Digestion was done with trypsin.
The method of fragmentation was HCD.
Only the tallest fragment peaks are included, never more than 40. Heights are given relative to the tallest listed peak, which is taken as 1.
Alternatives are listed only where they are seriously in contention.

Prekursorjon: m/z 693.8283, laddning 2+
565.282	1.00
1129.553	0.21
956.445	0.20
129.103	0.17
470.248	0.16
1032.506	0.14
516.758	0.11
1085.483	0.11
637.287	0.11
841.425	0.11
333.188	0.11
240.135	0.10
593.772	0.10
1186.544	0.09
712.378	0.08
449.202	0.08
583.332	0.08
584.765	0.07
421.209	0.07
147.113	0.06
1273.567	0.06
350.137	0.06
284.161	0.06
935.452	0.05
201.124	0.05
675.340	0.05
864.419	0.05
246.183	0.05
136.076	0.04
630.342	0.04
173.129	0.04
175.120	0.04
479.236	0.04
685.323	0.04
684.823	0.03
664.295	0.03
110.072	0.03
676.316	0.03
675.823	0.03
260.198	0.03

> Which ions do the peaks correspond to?
immonium H (110.072) | a2+ (173.129) | y1+ (175.120) | b2+ (201.124) | b3-H2O+ (284.161) | y3+ (333.188) | y7++ (421.209) | y4+ (470.248) | y5+ (583.332) | y10-H2O++ (584.765) | y10++ (593.772) | y11++ (637.287) | parent-H2O++ (684.823) | parent-NH3++ (685.323) | y6+ (712.378) | y7+ (841.425) | y8+ (956.445) | y9+ (1085.483) | y10+ (1186.544) | y11+ (1273.567)

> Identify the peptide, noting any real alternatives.
LSTEDEEIHSAR, 0.99
Probably co-isolated: KEPPATVEEC(+57.02)VK, 2+, precursor 693.85. Ions: y1+ (147.113) | y2+ (246.183) | y5+ (664.295) | y7+ (864.419) | y8+ (935.452) | y9+ (1032.506) | y10+ (1129.553)